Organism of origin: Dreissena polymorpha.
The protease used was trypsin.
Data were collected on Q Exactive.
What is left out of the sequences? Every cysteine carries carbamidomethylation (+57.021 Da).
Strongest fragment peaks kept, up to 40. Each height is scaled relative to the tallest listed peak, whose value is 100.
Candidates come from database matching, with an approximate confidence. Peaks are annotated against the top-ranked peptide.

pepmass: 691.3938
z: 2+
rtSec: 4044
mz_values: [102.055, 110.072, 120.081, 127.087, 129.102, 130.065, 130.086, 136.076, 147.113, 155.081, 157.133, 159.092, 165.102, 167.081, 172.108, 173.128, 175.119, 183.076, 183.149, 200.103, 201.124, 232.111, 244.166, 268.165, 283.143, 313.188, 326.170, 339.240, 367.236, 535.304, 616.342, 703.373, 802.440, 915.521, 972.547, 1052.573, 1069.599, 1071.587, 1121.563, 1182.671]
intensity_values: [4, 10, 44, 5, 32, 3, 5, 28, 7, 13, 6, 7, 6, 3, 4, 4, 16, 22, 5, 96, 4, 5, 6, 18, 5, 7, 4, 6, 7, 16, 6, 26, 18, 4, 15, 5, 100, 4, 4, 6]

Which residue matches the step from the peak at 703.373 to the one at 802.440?
The gap is 99.067, which matches valine (V), residue mass 99.068.

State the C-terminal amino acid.
Residue: arginine (R).

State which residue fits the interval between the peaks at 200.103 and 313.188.
The interval measures 113.085 and matches leucine or isoleucine (L/I), residue mass 113.084.

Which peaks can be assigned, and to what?
175.119 = y1 +R, 616.342 = y5, 703.373 = y6 +S, 802.440 = y7 +V, 915.521 = y8 +L, 972.547 = y9 +G, 1069.599 = y10 +P, 535.304 = y10^2, 200.103 = b2 +AQ, 313.188 = b3 +I, 1052.573 = y10-17, 183.076 = b2-17, 172.108 = a2, 127.087 = internal-PG-28, 155.081 = internal-PG, 268.165 = internal-IPG, 367.236 = internal-PGLV, 102.055 = Imm-E

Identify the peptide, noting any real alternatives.
1. AQIPGLVSALQER, almost certain